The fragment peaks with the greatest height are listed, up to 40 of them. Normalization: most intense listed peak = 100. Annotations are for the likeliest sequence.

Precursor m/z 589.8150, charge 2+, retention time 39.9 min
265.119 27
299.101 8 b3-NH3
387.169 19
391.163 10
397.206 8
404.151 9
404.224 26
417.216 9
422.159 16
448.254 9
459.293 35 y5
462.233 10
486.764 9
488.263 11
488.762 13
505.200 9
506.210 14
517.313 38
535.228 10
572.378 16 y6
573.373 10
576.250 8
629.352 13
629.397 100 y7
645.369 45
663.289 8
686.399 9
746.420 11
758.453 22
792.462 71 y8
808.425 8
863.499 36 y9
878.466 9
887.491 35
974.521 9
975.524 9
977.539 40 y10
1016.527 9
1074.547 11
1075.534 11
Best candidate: NSNAYGIGALAK (99%)
Intensity explained: 39%
Backbone bonds with an ion: 6 of 11
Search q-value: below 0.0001
From protein: Protein FAM131B (FAM131B, Q86XD5)
Residues: 46-57
Organism: Homo sapiens
Apparently also in the isolation window: YEELQITAGR, charge 2, m/z 590.30; its peaks: 404.224 [y4], 422.159 [b3], 517.313 [y5], 645.369 [y6], 758.453 [y7], 887.491 [y8]

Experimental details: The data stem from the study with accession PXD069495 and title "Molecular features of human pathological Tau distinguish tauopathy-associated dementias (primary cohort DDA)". Sample species: Homo sapiens. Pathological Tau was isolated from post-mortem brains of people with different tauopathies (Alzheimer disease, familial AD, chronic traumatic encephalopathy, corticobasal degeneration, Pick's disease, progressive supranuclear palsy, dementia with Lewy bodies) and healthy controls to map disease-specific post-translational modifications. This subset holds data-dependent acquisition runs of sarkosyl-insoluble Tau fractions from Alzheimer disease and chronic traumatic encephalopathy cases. Experimental condition: material: cerebral cortex; clinical group: chronic traumatic encephalopathy; extract: sarkosyl-insoluble fraction. Proteolytic enzyme: trypsin. The experiment used timsTOF Pro as its mass spectrometer.